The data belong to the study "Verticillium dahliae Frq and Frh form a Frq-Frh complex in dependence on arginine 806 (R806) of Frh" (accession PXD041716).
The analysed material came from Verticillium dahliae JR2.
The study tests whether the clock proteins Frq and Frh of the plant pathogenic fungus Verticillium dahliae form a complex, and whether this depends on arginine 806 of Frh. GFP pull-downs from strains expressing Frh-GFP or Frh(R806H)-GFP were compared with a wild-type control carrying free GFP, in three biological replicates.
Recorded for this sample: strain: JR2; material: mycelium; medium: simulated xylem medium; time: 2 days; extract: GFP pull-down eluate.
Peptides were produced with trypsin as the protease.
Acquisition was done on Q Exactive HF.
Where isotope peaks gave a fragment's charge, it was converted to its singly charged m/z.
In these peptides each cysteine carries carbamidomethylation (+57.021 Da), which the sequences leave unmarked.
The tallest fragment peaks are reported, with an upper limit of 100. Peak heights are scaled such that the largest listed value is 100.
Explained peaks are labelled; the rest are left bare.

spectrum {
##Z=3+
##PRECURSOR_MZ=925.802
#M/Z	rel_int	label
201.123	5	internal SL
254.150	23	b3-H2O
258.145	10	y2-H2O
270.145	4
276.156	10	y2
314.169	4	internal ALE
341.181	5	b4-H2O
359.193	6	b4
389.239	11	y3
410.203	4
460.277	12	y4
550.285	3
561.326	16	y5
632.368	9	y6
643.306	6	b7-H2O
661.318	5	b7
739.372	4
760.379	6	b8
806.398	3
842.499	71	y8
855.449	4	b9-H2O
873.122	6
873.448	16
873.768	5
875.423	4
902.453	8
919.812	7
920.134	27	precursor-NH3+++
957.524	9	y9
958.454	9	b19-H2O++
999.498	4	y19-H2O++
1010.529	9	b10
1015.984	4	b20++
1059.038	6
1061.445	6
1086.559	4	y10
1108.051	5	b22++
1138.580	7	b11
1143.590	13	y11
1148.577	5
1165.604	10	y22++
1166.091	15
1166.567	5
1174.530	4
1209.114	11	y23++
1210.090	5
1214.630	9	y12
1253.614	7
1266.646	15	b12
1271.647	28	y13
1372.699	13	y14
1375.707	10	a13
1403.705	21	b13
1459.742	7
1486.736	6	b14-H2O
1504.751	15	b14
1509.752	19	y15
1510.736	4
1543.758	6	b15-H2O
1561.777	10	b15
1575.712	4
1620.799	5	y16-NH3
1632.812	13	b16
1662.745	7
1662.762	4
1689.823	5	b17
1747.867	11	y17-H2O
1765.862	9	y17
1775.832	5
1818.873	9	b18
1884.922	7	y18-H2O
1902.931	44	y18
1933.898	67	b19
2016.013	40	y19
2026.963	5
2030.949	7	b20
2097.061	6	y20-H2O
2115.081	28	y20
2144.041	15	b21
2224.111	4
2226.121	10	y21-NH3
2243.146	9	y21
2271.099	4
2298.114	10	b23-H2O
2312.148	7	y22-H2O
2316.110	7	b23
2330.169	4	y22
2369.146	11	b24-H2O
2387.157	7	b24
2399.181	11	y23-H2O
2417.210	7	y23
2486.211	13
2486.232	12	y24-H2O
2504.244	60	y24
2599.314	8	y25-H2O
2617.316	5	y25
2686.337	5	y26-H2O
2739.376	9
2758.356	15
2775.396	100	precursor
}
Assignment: ASLSSSQVLHQQHTGAGEDPLATALEK (very high)
Modified residues: none
Calculated monoisotopic mass: 2774.3835 Da
Intensity explained: 83%
Cleavages seen: 24 of 26
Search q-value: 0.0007
Precursor neutral mass: 2774.384 Da